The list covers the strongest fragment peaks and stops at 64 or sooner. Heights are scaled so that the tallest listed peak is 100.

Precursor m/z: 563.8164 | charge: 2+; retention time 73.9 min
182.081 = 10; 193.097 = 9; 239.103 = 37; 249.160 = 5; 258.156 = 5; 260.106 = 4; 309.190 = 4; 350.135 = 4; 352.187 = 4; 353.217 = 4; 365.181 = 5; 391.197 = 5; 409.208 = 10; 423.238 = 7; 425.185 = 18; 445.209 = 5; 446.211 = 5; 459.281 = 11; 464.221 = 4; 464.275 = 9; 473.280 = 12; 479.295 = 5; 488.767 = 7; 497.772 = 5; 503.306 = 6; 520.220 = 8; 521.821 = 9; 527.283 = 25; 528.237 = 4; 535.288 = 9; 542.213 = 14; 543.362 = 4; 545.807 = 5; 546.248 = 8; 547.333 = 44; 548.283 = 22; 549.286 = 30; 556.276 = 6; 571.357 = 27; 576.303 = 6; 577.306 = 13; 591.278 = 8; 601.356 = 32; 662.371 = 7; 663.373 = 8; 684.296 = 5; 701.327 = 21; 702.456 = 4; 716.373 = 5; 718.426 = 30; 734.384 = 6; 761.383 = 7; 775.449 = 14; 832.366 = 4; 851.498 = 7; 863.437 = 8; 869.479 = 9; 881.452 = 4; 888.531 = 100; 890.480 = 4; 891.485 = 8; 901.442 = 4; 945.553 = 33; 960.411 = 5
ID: TRISIFGLGY (prob. 99%)
Mods: none
Molecular formula: C53H83N13O14
Theoretical neutral mass: 1125.6182 Da
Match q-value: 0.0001
Source protein: Piezo-type mechanosensitive ion channel component 1 (PIEZO1, Q92508)
Position in protein: 1180-1189
Stretches of unproven order: T1-R2, I3-I5
Annotation:
  182.08 y1
  239.10 y2
  258.16 b2
  352.19 y3
  391.20 y4-H2O
  409.21 y4
  464.28 b9-H2O^2+
  473.28 b9^2+
  543.36 a5
  556.28 y5
  571.36 b5
  718.43 b6
  775.45 b7
  869.48 y8
  888.53 b8
  945.55 b9

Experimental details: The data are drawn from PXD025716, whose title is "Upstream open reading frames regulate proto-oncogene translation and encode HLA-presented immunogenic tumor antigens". The specimen is from Homo sapiens. Conditions of this sample: material: CD34-enriched hematopoietic progenitor cells from mobilized blood; clinical group: benign (no hematological malignancy); extract: HLA class I peptides (W6/32 immunoaffinity); method: nano-LC-MS/MS, Orbitrap Fusion Lumos, CID, positive. The peptides under study were measured in the absence of a protease digestion step. Fragmentation was done with CID.